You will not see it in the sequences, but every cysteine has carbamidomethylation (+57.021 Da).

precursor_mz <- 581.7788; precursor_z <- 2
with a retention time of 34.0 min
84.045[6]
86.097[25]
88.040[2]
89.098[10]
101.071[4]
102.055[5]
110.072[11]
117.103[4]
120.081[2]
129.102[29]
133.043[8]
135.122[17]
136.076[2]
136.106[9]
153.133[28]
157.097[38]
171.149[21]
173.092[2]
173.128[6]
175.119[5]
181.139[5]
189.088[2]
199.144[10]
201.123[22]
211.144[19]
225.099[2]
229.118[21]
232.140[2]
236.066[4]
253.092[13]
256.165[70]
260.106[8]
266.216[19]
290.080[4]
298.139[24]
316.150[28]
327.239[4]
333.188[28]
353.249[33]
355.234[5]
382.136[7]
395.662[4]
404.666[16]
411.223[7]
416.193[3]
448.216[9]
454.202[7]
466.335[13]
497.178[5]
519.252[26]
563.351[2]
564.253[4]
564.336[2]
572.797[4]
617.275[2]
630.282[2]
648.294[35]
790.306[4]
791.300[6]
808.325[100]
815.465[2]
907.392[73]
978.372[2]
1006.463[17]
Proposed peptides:
- GVVVCEADTGR (99%)
Modifications: only the fixed ones | Chemical formula: C46H79N15O18S | Calculated mass: 1161.5448 Da | Precursor error: -1.5 ppm | Matched intensity: 59% | Backbone bonds with an ion: 9 of 10 | Species: Homo sapiens | Order not shown by the fragments: G1-V2
Annotated peaks: 84.045 E-H2O immonium; 88.040 D immonium; 102.055 E immonium; 129.102 a2; 133.043 C(cam) immonium; 157.097 b2; 171.149 VV-CO internal; 175.119 y1; 199.144 VV internal; 232.140 y2; 256.165 b3; 260.106 VC internal; 290.080 CE internal; 327.239 a4; 333.188 y3; 355.234 b4; 395.662 y7-H2O++; 404.666 y7++; 448.216 y4; 454.202 y8++; 519.252 y5; 630.282 y6-H2O; 648.294 y6; 791.300 y7-NH3; 808.325 y7; 907.392 y8; 1006.463 y9

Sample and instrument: Source organism: Homo sapiens. Recorded for this sample: strain: HCA2-hTert; material: primary fibroblasts; genotype: ATG7 knockout; treatment: heavy SILAC labeling (13C6 Arg, 13C6 Lys); time: 6 days of labeling; medium: SILAC MEM with 15% dialyzed FBS; setting: confluent quiescent culture. Precursors were fragmented using HCD.